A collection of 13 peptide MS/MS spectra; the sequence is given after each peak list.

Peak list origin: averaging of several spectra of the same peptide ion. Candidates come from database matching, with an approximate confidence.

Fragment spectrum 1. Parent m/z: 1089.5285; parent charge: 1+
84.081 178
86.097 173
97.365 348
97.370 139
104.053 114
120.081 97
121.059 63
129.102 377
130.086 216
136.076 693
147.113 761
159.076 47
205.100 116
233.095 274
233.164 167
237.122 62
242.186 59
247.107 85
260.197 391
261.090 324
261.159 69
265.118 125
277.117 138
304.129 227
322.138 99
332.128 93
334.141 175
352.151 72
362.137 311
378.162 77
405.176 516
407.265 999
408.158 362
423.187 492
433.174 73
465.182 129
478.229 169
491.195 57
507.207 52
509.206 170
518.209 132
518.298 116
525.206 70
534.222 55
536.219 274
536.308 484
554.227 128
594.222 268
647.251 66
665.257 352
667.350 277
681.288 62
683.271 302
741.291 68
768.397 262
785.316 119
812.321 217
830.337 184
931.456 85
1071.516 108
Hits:
1. ASYTMEFLK	0.99
Organism: Escherichia coli
Peak identities: 84.081 is imm. K-NH3, 86.097 is imm. L/I, 104.053 is imm. M, 120.081 is imm. F, 129.102 is y1-H2O, 136.076 is imm. Y, 147.113 is y1, 159.076 is b2, 205.100 is int. TM-CO, 233.095 is int. TM, 233.164 is int. FL-CO, 237.122 is int. YT-CO, 242.186 is y2-H2O, 247.107 is int. YT-H2O, 260.197 is y2, 261.090 is int. ME, 261.159 is int. FL, 265.118 is int. YT, 277.117 is int. EF, 322.138 is b3, 334.141 is int. SYT-H2O, 352.151 is int. SYT, 362.137 is int. TME, 405.176 is b4-H2O, 407.265 is y3, 408.158 is int. MEF, 423.187 is b4, 509.206 is int. TMEF, 518.298 is y4-H2O, 525.206 is int. YTME, 536.219 is b5-H2O, 536.308 is y4, 554.227 is b5, 665.257 is b6-H2O, 667.350 is y5, 683.271 is b6, 768.397 is y6, 812.321 is b7-H2O, 830.337 is b7, 931.456 is y7, 1071.516 is precursor-H2O

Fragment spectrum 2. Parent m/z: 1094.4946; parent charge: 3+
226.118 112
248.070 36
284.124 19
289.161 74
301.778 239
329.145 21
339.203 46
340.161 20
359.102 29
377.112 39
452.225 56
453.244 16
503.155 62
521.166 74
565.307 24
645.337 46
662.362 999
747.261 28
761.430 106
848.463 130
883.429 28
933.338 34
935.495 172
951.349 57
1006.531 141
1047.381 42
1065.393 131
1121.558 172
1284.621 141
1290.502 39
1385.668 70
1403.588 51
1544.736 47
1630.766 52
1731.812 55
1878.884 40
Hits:
1. C[+57.0215]SEGSPEGFNPQLFTSGTTYDASSVPLYNR	0.99
Organism: Escherichia coli
Peak identities: 226.118 is int. PQ, 248.070 is b2, 284.124 is int. PEG, 289.161 is y2, 339.203 is int. PQL, 340.161 is int. NPQ, 359.102 is b3-H2O, 377.112 is b3, 452.225 is y3, 453.244 is int. NPQL, 503.155 is b5-H2O, 521.166 is b5, 565.307 is y4, 645.337 is y5-NH3, 662.362 is y5, 747.261 is b7, 761.430 is y6, 848.463 is y7, 933.338 is b9-H2O, 935.495 is y8, 951.349 is b9, 1006.531 is y9, 1047.381 is b10-H2O, 1065.393 is b10, 1121.558 is y10, 1284.621 is y11, 1290.502 is b12, 1385.668 is y12, 1403.588 is b13, 1630.766 is y15, 1731.812 is y16, 1878.884 is y17

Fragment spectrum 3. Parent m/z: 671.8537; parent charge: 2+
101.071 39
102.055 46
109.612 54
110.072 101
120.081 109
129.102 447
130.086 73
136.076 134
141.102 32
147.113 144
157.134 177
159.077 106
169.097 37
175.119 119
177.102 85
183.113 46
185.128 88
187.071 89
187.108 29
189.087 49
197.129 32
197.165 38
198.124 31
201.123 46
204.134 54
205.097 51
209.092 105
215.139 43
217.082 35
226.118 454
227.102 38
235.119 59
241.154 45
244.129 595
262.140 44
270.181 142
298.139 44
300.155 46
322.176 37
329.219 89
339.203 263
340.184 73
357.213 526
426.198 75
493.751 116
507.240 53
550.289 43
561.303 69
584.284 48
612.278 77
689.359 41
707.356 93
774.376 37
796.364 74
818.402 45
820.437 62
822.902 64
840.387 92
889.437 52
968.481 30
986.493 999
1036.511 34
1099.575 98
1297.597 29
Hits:
1. DKIPAEQWLDK	0.99
Organism: Escherichia coli
Peak identities: 101.071 is imm. Q, 102.055 is imm. E, 129.102 is y1-H2O, 130.086 is y1-NH3, 141.102 is int. PA-CO, 147.113 is y1, 169.097 is int. PA, 226.118 is b2-H2O, 227.102 is b2-NH3, 244.129 is b2, 262.140 is y2, 298.139 is int. PAE, 329.219 is a3, 339.203 is b3-H2O, 340.184 is b3-NH3, 357.213 is b3, 426.198 is int. PAEQ, 493.751 is y8++, 550.289 is y9++, 561.303 is y4, 612.278 is int. PAEQW, 689.359 is y5, 818.402 is y6, 889.437 is y7, 968.481 is b8, 986.493 is y8, 1099.575 is y9

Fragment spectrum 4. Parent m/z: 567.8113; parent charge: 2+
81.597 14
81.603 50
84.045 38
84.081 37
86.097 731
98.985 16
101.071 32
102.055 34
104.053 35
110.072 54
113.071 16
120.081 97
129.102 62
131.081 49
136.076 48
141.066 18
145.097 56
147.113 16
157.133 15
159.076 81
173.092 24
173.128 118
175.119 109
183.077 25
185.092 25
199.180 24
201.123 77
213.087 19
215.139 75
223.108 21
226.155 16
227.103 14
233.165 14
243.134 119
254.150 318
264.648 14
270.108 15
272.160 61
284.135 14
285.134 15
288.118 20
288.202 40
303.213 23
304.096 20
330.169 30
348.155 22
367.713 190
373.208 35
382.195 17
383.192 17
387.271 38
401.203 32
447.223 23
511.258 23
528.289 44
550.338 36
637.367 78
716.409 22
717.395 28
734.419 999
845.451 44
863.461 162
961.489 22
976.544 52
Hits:
1. ASLEPSYVLR	0.99
Organism: Escherichia coli
Peak identities: 84.045 is imm. E-H2O, 86.097 is imm. L/I, 102.055 is imm. E, 131.081 is a2, 136.076 is imm. Y, 141.066 is b2-H2O, 159.076 is b2, 173.128 is int. SL-CO, 175.119 is y1, 185.092 is int. PS, 201.123 is int. SL, 215.139 is int. LE-CO, 227.103 is int. EP, 243.134 is int. LE, 254.150 is b3-H2O, 272.160 is b3, 288.202 is y2, 330.169 is int. SLE, 348.155 is int. PSY, 367.713 is y6++, 373.208 is a4, 383.192 is b4-H2O, 387.271 is y3, 401.203 is b4, 447.223 is int. PSYV, 550.338 is y4, 637.367 is y5, 716.409 is y6-H2O, 717.395 is y6-NH3, 734.419 is y6, 845.451 is y7-H2O, 863.461 is y7, 976.544 is y8

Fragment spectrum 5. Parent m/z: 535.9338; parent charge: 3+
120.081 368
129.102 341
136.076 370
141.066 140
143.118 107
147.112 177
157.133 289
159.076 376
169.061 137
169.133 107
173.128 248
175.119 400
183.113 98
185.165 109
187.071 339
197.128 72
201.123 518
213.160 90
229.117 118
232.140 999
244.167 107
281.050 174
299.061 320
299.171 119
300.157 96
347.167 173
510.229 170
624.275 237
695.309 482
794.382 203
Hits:
1. DALGQVDIVANYN[+0.9840]GR	0.99
Organism: Escherichia coli
Peak identities: 136.076 is imm. Y, 159.076 is a2, 169.061 is b2-H2O, 175.119 is y1, 185.165 is int. IV-CO, 187.071 is b2, 201.123 is int. DI-CO, 213.160 is int. IV, 229.117 is int. DI, 232.140 is y2, 299.171 is int. LGQ, 300.157 is b3, 347.167 is y3, 510.229 is y4, 624.275 is y5, 695.309 is y6, 794.382 is y7

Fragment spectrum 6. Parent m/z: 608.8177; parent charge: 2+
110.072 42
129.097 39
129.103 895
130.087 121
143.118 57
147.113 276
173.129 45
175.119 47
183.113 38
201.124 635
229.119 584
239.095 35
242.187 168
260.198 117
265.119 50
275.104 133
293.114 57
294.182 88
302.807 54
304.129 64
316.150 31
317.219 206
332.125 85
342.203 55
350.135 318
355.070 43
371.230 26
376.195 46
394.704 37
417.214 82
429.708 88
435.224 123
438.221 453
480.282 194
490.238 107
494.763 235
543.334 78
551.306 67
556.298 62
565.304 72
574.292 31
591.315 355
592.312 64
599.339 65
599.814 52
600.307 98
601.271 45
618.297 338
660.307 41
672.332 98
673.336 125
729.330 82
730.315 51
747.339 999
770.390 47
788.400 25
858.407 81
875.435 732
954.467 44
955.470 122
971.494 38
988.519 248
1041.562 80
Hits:
1. DLLKEQNNRS	0.99
Organism: Escherichia coli
Peak identities: 201.124 is a2, 229.119 is b2, 242.187 is int. LK, 342.203 is b3, 371.230 is int. LKE, 376.195 is y3, 429.708 is y7-NH3++, 438.221 is y7++, 490.238 is y4, 494.763 is y8++, 551.306 is y9++, 556.298 is b9++, 599.339 is b5, 599.814 is precursor-H2O++, 600.307 is precursor-NH3++, 601.271 is y5-NH3, 618.297 is y5, 729.330 is y6-H2O, 730.315 is y6-NH3, 747.339 is y6, 858.407 is y7-NH3, 875.435 is y7, 971.494 is y8-NH3, 988.519 is y8

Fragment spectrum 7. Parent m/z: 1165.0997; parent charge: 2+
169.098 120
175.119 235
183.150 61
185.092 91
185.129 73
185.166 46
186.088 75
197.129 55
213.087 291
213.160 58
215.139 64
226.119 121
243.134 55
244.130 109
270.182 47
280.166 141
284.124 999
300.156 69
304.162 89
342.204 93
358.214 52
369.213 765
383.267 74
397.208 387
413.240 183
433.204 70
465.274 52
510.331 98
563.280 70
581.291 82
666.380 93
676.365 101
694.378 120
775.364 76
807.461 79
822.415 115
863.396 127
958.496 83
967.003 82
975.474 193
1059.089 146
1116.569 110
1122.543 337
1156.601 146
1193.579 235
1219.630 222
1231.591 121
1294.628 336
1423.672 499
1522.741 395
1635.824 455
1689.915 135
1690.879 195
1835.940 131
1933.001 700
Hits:
1. APDIPSILVETAFISNVEEER	0.99
Organism: Escherichia coli
Peak identities: 169.098 is b2, 175.119 is y1, 185.092 is int. PS, 185.166 is int. LV-CO, 213.087 is int. PD, 213.160 is int. LV, 284.124 is b3, 304.162 is y2, 342.204 is int. LVE, 369.213 is a4, 397.208 is b4, 433.204 is y3, 510.331 is int. PSILV, 563.280 is b6-H2O, 581.291 is b6, 666.380 is a7, 676.365 is b7-H2O, 694.378 is b7, 775.364 is y6, 807.461 is b8, 967.003 is y17++, 975.474 is y8, 1122.543 is y9, 1193.579 is y10, 1294.628 is y11, 1423.672 is y12, 1522.741 is y13, 1635.824 is y14, 1835.940 is y16, 1933.001 is y17

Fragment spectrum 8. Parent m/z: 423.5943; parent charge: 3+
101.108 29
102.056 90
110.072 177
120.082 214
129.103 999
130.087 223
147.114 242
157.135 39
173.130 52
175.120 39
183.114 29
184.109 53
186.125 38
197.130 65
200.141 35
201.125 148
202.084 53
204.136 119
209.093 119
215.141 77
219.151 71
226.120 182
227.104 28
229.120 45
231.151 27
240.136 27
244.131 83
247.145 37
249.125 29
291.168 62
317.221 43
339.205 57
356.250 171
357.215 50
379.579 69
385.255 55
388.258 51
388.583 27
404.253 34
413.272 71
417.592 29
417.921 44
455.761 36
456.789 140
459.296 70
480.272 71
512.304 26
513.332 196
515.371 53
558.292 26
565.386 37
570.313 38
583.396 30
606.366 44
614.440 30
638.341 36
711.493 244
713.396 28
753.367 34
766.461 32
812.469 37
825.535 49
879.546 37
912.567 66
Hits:
1. DKLSNPVRLVK	0.99
Organism: Escherichia coli
Peak identities: 101.108 is imm. K, 129.103 is y1-H2O, 130.087 is y1-NH3, 147.114 is y1, 226.120 is b2-H2O, 227.104 is b2-NH3, 244.131 is b2, 339.205 is b3-H2O, 356.250 is y6++, 357.215 is b3, 385.255 is y10+++, 413.272 is y7++, 417.592 is precursor-H2O+++, 417.921 is precursor-NH3+++, 455.761 is b8++, 456.789 is y8++, 512.304 is b9++, 513.332 is y9++, 515.371 is y4, 558.292 is b5, 565.386 is int. PVRLV, 614.440 is y5, 711.493 is y6, 825.535 is y7, 912.567 is y8

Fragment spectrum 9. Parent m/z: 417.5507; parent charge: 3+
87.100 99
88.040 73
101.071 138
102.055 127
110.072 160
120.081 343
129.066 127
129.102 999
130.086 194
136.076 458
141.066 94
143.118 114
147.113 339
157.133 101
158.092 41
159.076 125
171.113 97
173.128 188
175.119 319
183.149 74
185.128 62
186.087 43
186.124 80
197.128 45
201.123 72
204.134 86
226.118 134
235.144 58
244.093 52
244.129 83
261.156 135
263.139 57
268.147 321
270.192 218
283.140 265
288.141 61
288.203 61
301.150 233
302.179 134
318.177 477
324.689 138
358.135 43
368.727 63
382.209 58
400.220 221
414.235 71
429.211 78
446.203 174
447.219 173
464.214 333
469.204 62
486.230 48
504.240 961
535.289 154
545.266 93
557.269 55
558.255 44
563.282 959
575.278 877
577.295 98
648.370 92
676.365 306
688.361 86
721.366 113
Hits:
1. DGKYVLAGEGNK	0.99
Organism: Escherichia coli
Peak identities: 88.040 is a1, 101.071 is int. AG-CO, 102.055 is imm. E, 129.066 is int. AG, 129.102 is y1-H2O, 130.086 is y1-NH3, 136.076 is imm. Y, 147.113 is y1, 157.133 is int. LA-CO, 185.128 is int. LA, 186.124 is int. GK, 235.144 is int. YV-CO, 244.093 is int. GEG, 244.129 is y2-NH3, 261.156 is y2, 263.139 is int. YV, 283.140 is b3-H2O, 288.141 is y6++, 301.150 is b3, 318.177 is y3, 358.135 is int. GEGN, 429.211 is y4-H2O, 446.203 is b4-H2O, 447.219 is y4, 464.214 is b4, 486.230 is y5-H2O, 504.240 is y5, 535.289 is a5, 545.266 is b5-H2O, 557.269 is y6-H2O, 558.255 is y6-NH3, 563.282 is b5, 575.278 is y6, 648.370 is a6, 676.365 is b6, 688.361 is y7

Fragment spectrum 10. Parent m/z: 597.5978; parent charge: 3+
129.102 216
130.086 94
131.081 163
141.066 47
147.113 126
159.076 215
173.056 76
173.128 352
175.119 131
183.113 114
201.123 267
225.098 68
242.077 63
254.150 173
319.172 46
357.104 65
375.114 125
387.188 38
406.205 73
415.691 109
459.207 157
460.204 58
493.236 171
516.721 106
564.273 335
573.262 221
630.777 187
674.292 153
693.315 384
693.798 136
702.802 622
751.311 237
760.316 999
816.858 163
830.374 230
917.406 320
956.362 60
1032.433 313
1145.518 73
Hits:
1. ASIDGSDLDSHEASSGSR	0.99
Organism: Escherichia coli
Peak identities: 131.081 is a2, 141.066 is b2-H2O, 159.076 is b2, 173.056 is int. DG, 173.128 is int. SI-CO, 175.119 is y1, 183.113 is int. SI-H2O, 201.123 is int. SI, 225.098 is int. SH, 254.150 is b3-H2O, 319.172 is y3, 375.114 is int. DGSD, 387.188 is b4, 406.205 is y4, 415.691 is y8++, 459.207 is y9++, 493.236 is y5, 516.721 is y10++, 564.273 is y6, 573.262 is y11++, 630.777 is y12++, 674.292 is y13++, 693.315 is y7, 693.798 is y14-H2O++, 702.802 is y14++, 751.311 is y15-H2O++, 760.316 is y15++, 816.858 is y16++, 830.374 is y8, 917.406 is y9, 1032.433 is y10, 1145.518 is y11

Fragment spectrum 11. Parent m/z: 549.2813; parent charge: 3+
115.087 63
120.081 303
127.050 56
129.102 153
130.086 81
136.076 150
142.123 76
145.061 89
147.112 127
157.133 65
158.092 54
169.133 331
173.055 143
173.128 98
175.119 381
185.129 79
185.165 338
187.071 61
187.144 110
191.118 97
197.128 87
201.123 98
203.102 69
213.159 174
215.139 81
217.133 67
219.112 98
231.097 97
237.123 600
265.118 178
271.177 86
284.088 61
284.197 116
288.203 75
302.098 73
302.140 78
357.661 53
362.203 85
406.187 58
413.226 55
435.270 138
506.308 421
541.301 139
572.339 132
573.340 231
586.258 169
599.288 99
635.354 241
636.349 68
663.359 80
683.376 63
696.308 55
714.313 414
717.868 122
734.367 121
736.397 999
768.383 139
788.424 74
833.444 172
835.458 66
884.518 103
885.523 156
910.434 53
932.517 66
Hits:
1. DGEQRQPVTEAFIR	0.99
Organism: Escherichia coli
Peak identities: 120.081 is imm. F, 145.061 is a2, 158.092 is y1-NH3, 169.133 is int. PV-CO, 173.055 is b2, 173.128 is int. VT-CO, 175.119 is y1, 187.071 is int. GE, 191.118 is int. AF-CO, 197.128 is int. PV, 201.123 is int. VT, 203.102 is int. TE-CO, 219.112 is int. AF, 231.097 is int. TE, 271.177 is y2-NH3, 284.088 is b3-H2O, 288.203 is y2, 302.098 is b3, 357.661 is b6++, 406.187 is b7++, 413.226 is int. QRQ, 435.270 is y3, 506.308 is y4, 586.258 is b5, 635.354 is y5, 636.349 is y5 iso1, 696.308 is b6-H2O, 714.313 is b6, 736.397 is y6, 835.458 is y7, 910.434 is b8, 932.517 is y8

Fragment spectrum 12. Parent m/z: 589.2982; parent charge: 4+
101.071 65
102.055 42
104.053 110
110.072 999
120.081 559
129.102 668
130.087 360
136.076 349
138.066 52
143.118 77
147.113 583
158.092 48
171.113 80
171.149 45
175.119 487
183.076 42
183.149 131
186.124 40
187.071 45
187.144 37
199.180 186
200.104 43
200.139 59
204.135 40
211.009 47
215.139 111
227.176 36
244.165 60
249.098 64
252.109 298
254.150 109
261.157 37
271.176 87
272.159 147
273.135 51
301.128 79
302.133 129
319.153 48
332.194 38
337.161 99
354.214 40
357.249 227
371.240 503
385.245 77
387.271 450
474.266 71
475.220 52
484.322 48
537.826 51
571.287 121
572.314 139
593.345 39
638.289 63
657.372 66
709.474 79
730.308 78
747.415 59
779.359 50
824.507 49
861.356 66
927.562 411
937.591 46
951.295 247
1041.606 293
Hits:
1. AQHYTEMYQQHLDKPIPVR	0.99
Organism: Escherichia coli
Peak identities: 101.071 is imm. Q, 102.055 is imm. E, 104.053 is imm. M, 110.072 is imm. H, 136.076 is imm. Y, 158.092 is y1-NH3, 175.119 is y1, 183.076 is b2-NH3, 186.124 is y3++, 200.104 is b2, 319.153 is b3-H2O, 337.161 is b3, 354.214 is y3-NH3, 371.240 is y3, 484.322 is y4, 537.826 is y9++, 593.345 is y10-NH3++, 657.372 is y11-NH3++, 709.474 is y6, 730.308 is b6, 747.415 is y12++, 824.507 is y7, 861.356 is b7, 937.591 is y8

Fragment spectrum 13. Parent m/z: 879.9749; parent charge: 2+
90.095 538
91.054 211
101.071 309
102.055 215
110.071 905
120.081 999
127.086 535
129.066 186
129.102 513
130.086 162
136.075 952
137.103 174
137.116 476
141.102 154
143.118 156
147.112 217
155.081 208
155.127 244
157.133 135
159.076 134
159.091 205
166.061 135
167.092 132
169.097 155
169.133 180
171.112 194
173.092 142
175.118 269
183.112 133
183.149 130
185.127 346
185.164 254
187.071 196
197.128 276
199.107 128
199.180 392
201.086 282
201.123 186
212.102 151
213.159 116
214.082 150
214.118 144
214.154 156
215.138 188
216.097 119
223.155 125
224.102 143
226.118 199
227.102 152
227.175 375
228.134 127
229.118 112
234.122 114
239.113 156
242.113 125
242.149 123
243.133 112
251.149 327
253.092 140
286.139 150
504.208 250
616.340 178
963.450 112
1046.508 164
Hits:
1. DAVLHDTPNILYFIK	0.90
Organism: Escherichia coli
Peak identities: 110.071 is imm. H, 120.081 is imm. F, 129.102 is y1-H2O, 130.086 is y1-NH3, 136.075 is imm. Y, 147.112 is y1, 159.076 is a2, 187.071 is b2, 286.139 is b3, 963.450 is b9

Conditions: The sample derives from Escherichia coli. Precursors were fragmented using HCD.